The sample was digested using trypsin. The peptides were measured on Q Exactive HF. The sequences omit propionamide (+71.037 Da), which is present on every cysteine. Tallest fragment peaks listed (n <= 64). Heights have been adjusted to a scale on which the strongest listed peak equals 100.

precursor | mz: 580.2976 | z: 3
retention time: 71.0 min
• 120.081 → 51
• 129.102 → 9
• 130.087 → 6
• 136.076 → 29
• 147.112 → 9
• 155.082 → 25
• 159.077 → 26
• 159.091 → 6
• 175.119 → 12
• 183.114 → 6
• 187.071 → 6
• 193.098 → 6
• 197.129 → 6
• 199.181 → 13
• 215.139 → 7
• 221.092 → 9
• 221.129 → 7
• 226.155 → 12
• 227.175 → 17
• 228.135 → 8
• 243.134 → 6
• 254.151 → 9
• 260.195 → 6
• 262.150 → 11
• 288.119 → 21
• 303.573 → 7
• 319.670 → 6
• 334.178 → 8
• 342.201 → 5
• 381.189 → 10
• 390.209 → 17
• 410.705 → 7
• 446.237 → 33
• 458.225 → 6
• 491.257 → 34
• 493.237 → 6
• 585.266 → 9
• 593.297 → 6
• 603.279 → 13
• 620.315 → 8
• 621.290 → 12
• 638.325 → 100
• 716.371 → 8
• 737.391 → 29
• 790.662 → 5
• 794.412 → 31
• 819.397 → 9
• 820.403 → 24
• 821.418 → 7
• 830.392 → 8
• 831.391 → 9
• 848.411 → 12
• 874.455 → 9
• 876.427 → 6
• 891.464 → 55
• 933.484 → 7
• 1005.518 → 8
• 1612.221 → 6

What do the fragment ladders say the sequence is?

At charge 3+, a precursor m/z of 580.2976 gives a neutral mass of 1737.871 Da.

The y ladder begins at 19.018 (water plus a proton) and is read from the C-terminus:
y1 175.119: +156.101 = R
y2 262.150: +87.031 = S
y3 390.209: +128.059 = Q
y4 491.257: +101.048 = T
y5 638.325: +147.068 = F
y6 737.391: +99.066 = V
y7 794.412: +57.021 = G
y8 891.464: +97.052 = P
y9 1005.518: +114.054 = N
Taking the last y ion from MH+ leaves 733.36 = an unresolved gap

We read the b series from the N-terminus, starting from a proton (1.007):
b2 159.077: +158.070 = a gap (could be A + S, or G + T, in either order)
b3 288.119: +129.042 = E
b5 458.225: +170.106 = a gap (could be A + V, or G + L/I, in either order)
b6 621.290: +163.065 = Y
b8 848.411: +227.121 = a gap (could be A + R, or L/I + N, or Q + V, in either order)

Given the precursor mass, the b ion at 621.290 and the y ion at 1005.518 break bonds that are 113.08 apart: L/I

Putting the steps together: [158.070 Da]E[170.106 Da]YLNPGVFTQSR. This is not a full sequence. Read L as L or I.

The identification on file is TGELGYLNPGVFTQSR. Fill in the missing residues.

The gap of 158.070 is TG, calculated 158.069.
The gap of 170.106 is LG, calculated 170.106.
The whole peptide comes to 1737.869 Da, against 1737.871 measured.

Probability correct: 0.99
Ion assignments: y5 638.33; y8 891.46; imm F 120.08; y4 491.26; y8++ 446.24; y7 794.41; imm Y 136.08; y6 737.39; b2 159.08; internal PG 155.08; b3 288.12; y3 390.21; b6-H2O 603.28; y1 175.12; b8 848.41; b6 621.29; y2 262.15; internal GY 221.09; internal PGV 254.15; b8-NH3 831.39; b8-H2O 830.39; internal LN 228.14; internal LGY 334.18; y5-H2O 620.32; y9 1005.52; b7-H2O 716.37; internal EL-CO 215.14; y5++ 319.67; internal EL 243.13; a6 593.30; b5 458.23; internal GY-CO 193.10; internal GE 187.07